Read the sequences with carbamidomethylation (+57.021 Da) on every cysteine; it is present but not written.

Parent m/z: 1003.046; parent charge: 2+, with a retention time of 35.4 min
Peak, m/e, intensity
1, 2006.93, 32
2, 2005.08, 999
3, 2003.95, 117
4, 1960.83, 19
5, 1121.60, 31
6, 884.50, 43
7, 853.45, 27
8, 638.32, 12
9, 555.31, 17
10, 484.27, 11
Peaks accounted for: {"884.50": "y9+", "484.27": "b5+", "555.31": "b6+ +A", "1121.60": "b12+", "853.45": "b10-H2O+", "2005.08": "precursor+"}
Peptide: AEVALAGTSAHLPQGLAVSGR (60%)
Neutral mass: 2004.077 Da

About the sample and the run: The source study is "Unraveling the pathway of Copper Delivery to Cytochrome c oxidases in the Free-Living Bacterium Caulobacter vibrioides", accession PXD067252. Organism: Caulobacter vibrioides NA1000. Sample conditions: strain: NA1000; material: whole cells. Digestion protease: trypsin. Instrument used: timsTOF Pro.